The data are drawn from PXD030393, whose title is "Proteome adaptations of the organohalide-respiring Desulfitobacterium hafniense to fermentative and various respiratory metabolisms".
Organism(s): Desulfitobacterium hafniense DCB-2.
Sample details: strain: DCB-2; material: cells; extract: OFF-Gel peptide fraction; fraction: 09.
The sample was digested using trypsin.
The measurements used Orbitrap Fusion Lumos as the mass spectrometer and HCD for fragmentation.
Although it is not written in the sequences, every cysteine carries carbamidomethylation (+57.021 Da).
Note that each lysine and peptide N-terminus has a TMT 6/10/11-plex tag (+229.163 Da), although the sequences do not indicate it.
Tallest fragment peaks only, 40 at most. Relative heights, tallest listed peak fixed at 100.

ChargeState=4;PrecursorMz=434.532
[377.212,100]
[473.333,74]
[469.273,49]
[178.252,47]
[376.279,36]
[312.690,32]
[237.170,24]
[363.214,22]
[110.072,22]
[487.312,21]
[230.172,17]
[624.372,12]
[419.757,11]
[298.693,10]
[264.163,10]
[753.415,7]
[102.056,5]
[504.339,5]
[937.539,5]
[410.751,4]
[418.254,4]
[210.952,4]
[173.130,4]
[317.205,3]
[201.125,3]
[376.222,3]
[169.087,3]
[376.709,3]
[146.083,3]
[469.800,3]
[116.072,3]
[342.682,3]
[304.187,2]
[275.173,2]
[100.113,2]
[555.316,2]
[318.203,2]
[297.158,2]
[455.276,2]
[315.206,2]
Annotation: 377.212 -> b5^2+, 473.333 -> y2, 469.273 -> b7^2+, 376.279 -> y1, 312.690 -> b4^2+, 237.170 -> y2^2+, 110.072 -> imm H, 487.312 -> b3, 230.172 -> whole tag, 624.372 -> b4, 753.415 -> b5, 102.056 -> imm E, 937.539 -> b7, 317.205 -> b1
Peptide candidates:
1. SIGHELAIIVPK: 99%
Mods: only the fixed ones; Molecular formula: C75[13C]8H141N17[15N]2O20; Matched intensity: 72%; Bond coverage: 7 of 11; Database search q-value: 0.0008; Protein: Pentapeptide repeat protein (Dhaf_4656, B8FXQ2); Species: Desulfitobacterium hafniense; Precursor neutral mass: 1734.099 Da; Residues the ladder does not order: I2-G3, L6-A7, I8-V10